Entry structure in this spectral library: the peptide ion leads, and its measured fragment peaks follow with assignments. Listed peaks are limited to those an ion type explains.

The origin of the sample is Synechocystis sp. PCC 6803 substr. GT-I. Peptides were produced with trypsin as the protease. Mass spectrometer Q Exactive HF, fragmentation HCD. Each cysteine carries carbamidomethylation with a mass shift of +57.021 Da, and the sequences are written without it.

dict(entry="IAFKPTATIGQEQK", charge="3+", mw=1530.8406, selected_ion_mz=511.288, peak_list={120.081: (147, "imm. F"), 129.102: (999, "y(1)-18"), 147.113: (115, "y(1)"), 157.134: (371, "a(2)"), 171.113: (44, "int. IG"), 185.129: (301, "b(2)"), 186.087: (46, "int. GQ"), 257.161: (46, "y(2)-18"), 270.145: (50, "int. PTA"), 275.171: (79, "y(2)"), 276.171: (171, "int. FK"), 371.191: (41, "int. PTAT"), 386.202: (76, "y(3)-18"), 484.278: (39, "int. PTATI"), 514.264: (40, "y(4)-18"), 532.275: (46, "y(4)"), 589.294: (700, "y(5)"), 600.836: (37, "y(11)(2+)"), 702.380: (233, "y(6)"), 729.428: (134, "b(7)"), 803.424: (126, "y(7)"), 812.466: (49, "b(8)-18"), 830.476: (196, "b(8)"), 874.461: (44, "y(8)"), 875.465: (47, "y(8) iso1"), 1054.547: (117, "y(10)-18"), 1072.562: (637, "y(10)")})
Confidence: very strong

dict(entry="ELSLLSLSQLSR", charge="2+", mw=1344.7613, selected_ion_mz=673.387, peak_list={102.055: (34, "a(1)"), 173.129: (92, "int. LS-28"), 175.119: (65, "y(1)"), 183.113: (10, "int. LS-18"), 199.181: (21, "int. LL-28"), 201.124: (121, "int. LS"), 215.139: (395, "a(2)"), 225.123: (72, "b(2)-18"), 227.175: (17, "int. LL"), 243.134: (171, "b(2)"), 262.151: (94, "y(2)"), 296.197: (52, "int. LSL-18"), 312.155: (275, "b(3)-18"), 314.207: (54, "int. LSL"), 330.166: (155, "b(3)"), 375.235: (46, "y(3)"), 401.240: (11, "int. SLLS"), 415.255: (47, "a(4)"), 425.239: (210, "b(4)-18"), 443.250: (79, "b(4)"), 503.294: (69, "y(4)"), 528.340: (24, "a(5)"), 538.324: (30, "b(5)-18"), 556.334: (22, "b(5)"), 572.309: (11, "y(5)-18"), 573.303: (11, "y(5)-17"), 590.326: (341, "y(5)"), 625.356: (28, "b(6)-18"), 703.410: (227, "y(6)"), 772.431: (35, "y(7)-18"), 773.422: (23, "y(7)-17"), 790.442: (999, "y(7)"), 885.515: (29, "y(8)-18"), 903.526: (555, "y(8)"), 1016.611: (139, "y(9)"), 1085.635: (18, "y(10)-18"), 1103.643: (337, "y(10)")})
Confidence: very strong

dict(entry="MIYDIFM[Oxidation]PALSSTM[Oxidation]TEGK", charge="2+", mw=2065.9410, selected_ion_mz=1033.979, peak_list={204.134: (65, "y(2)"), 217.137: (293, "a(2)"), 245.132: (323, "b(2)"), 376.186: (68, "int. DIF"), 392.182: (151, "int. IYD"), 408.196: (104, "b(3)"), 523.222: (491, "b(4)"), 608.310: (74, "a(5)"), 636.304: (85, "b(5)"), 682.306: (35, "y(6)"), 769.338: (106, "y(7)"), 783.370: (83, "b(6)"), 856.372: (155, "y(8)"), 969.455: (83, "y(9)"), 1001.980: (75, "precursor-64(2+)"), 1073.548: (473, "y(11)-64"), 1137.546: (999, "y(11)"), 1220.581: (165, "y(12)-64"), 1284.579: (201, "y(12)"), 1367.645: (202, "b(12)-18"), 1431.647: (181, "y(13)")})
Confidence: very strong

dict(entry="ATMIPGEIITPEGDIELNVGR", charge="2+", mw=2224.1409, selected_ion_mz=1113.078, peak_list={155.081: (44, "b(2)-18"), 175.119: (93, "y(1)"), 187.071: (39, "int. GE"), 232.140: (45, "y(2)"), 284.124: (203, "int. PGE"), 286.122: (725, "b(3)-18"), 300.155: (115, "int. GEI"), 302.098: (90, "int. EGD"), 304.132: (287, "b(3)"), 389.222: (125, "a(4)"), 397.208: (277, "int. IPGE"), 415.184: (43, "int. EGDI"), 417.215: (100, "b(4)"), 445.252: (34, "y(4)"), 510.293: (180, "int. PGEII"), 558.334: (64, "y(5)"), 611.338: (127, "int. PGEIIT"), 700.332: (59, "b(7)"), 795.408: (33, "b(8)-18"), 800.463: (123, "y(7)"), 813.417: (71, "b(8)"), 895.971: (37, "y(17)-18(2+)"), 896.460: (39, "y(17)-17(2+)"), 904.972: (249, "y(17)(2+)"), 961.519: (36, "y(18)(2+)"), 972.513: (74, "y(9)"), 1198.606: (819, "y(11)"), 1299.655: (521, "y(12)"), 1412.739: (359, "y(13)"), 1525.824: (164, "y(14)"), 1711.883: (65, "y(16)"), 1808.941: (999, "y(17)")})
Confidence: very strong